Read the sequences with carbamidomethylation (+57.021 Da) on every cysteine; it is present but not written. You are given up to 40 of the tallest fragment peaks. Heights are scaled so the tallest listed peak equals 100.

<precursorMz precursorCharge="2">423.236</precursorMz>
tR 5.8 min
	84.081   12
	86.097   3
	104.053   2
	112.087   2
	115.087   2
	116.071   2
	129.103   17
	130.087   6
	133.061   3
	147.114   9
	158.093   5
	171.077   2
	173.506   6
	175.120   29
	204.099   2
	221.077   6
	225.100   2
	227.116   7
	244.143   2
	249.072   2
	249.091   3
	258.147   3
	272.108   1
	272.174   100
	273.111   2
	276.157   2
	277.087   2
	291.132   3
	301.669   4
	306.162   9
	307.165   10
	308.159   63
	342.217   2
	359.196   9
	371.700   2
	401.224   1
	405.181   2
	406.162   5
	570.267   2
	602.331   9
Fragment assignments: 175.120 -> y1 +R | 602.331 -> y5 | 301.669 -> y5^2+ | 244.143 -> b2 +SR | 158.093 -> y1-NH3 | 227.116 -> b2-NH3 | 112.087 -> imm(R-NH3)
Rank 1: SRPTQTR
P(correct): 50%
Other possibilities: none
Neutral mass: 844.457 Da

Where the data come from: Taxonomy: Saccharomyces cerevisiae. Conditions of this sample: method: nano C18 LC, Orbitrap Fusion DDA, label-free. The digest was prepared with trypsin. Fragmentation was done with HCD.